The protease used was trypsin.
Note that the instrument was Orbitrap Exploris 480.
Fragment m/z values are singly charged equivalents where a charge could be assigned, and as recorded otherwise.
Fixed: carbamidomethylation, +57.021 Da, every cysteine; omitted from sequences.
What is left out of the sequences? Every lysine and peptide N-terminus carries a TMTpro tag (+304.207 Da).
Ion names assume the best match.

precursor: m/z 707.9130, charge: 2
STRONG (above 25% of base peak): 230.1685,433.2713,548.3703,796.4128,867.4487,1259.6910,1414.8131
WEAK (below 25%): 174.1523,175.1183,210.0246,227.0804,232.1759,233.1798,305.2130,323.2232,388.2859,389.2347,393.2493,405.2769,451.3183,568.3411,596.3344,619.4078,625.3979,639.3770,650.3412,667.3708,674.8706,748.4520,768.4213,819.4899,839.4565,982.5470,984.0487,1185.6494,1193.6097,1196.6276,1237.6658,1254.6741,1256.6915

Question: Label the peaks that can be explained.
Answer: y(1)+ (451.32); y(2)+ (548.37); y(3)+ (619.41); y(4)+ (748.45); y(5)+ (819.49); y(6)+ (982.55); b(1)+ (433.27); b(2)+ (596.33); b(3)+ (667.37); b(4)+ (796.41); b(5)+ (867.45); b(3)-NH3+ (650.34); a(1)+ (405.28); a(2)+ (568.34); a(3)+ (639.38); a(4)+ (768.42); a(5)+ (839.46); parent+ (1414.81); whole tag (305.21)

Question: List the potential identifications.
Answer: QYAEAPK
Assignment confidence: 99%
Could also be: none in contention

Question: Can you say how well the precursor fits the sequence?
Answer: The computed m/z is 707.9129; the error is therefore +0.1 ppm.